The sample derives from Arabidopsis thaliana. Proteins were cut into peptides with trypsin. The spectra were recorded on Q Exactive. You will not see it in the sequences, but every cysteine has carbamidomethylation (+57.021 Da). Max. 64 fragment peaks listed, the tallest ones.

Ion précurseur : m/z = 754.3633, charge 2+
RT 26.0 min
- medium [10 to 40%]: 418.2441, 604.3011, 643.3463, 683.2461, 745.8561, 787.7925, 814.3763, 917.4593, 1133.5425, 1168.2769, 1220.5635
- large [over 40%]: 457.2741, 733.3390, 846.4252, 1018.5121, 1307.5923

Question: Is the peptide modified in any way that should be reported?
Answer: Negative.

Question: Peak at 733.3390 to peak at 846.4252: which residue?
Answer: Delta = 113.0862; match: leucine or isoleucine (L/I) (residue mass 113.0841).

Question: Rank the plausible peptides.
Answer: SLSSDTALEADGVSR
Chance of being right: 0.99
Lower-ranked matches: none in contention

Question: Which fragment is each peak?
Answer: y4 at 418.2441; y6 at 604.3011; y7 at 733.3390; prec-NH3 2+ at 745.8561; y8 at 846.4252; y9 at 917.4593; y10 at 1018.5121; y11 at 1133.5425; y12 at 1220.5635; y13 at 1307.5923

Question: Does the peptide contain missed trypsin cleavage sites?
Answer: No, none.

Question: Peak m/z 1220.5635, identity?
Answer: m/z 1220.5635, ion y12, the last 12 residues (SDTALEADGVSR), charge 1+.